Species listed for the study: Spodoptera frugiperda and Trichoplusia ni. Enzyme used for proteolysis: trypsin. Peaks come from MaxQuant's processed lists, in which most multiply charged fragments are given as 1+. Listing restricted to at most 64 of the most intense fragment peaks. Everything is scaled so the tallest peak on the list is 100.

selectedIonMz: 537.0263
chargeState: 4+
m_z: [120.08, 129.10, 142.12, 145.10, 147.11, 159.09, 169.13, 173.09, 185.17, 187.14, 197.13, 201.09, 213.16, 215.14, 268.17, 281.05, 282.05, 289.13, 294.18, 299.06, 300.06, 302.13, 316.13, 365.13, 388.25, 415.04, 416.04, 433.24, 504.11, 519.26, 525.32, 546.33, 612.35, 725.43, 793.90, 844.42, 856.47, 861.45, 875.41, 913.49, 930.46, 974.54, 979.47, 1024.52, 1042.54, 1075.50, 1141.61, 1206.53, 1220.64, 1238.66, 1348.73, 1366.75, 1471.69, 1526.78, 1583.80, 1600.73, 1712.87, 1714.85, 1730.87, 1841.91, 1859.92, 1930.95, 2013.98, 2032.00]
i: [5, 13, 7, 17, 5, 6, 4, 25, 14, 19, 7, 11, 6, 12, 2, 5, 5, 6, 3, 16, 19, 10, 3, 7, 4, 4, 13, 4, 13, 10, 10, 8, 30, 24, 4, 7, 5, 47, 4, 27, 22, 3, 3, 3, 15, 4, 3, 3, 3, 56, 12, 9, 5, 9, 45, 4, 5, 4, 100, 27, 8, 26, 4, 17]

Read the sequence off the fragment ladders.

For the precursor at m/z 537.0263 in charge state 4+, the neutral mass is 2144.076 Da.

y ions: C-terminus first, starting mass water plus a proton (19.018):
y1 147.11: +128.09 = K
y3 388.25: +241.14 = a mass that would fit L/I + Q
y4 525.32: +137.07 = H
y5 612.35: +87.03 = S
y6 725.43: +113.08 = L/I
y7 856.47: +131.04 = M
y8 913.49: +57.02 = G
y9 1042.54: +129.05 = E
y10 1141.61: +99.07 = V
y11 1238.66: +97.05 = P
y12 1366.75: +128.09 = K
y13 1526.78: +160.03 = C(+57.02)
y14 1583.80: +57.02 = G
y15 1730.87: +147.07 = F
y16 1859.92: +129.05 = E
y17 1930.95: +71.03 = A
y18 2032.00: +101.05 = T
Subtracting the last y ion from MH+: 113.08 = L/I

Putting the steps together: LTAEFGC(cam)KPVEGMLSH[gap 241.14]K. This is not a full sequence. Leu and Ile weigh the same, so both are written L.

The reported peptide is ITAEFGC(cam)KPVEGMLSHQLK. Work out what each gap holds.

241.14: QL, 241.143 by calculation
Whole peptide: calculated 2144.076 Da, measured 2144.076.

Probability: 99%
Explained peaks: 120.08 is immonium F, 129.10 is y1-18, 145.10 is internal TA-28, 147.11 is y1, 173.09 is internal TA, 187.14 is a2, 197.13 is b2-18, 201.09 is internal AE, 215.14 is b2, 268.17 is b3-18, 289.13 is internal C(cam)K, 302.13 is internal TAE, 365.13 is internal FGC(cam), 388.25 is y3, 525.32 is y4, 612.35 is y5, 725.43 is y6, 856.47 is y7, 913.49 is y8, 930.46 is y16^2+, 1024.52 is y9-18, 1042.54 is y9, 1141.61 is y10, 1220.64 is y11-18, 1238.66 is y11, 1366.75 is y12, 1526.78 is y13, 1583.80 is y14, 1712.87 is y15-18, 1730.87 is y15, 1841.91 is y16-18, 1859.92 is y16, 1930.95 is y17, 2013.98 is y18-18, 2032.00 is y18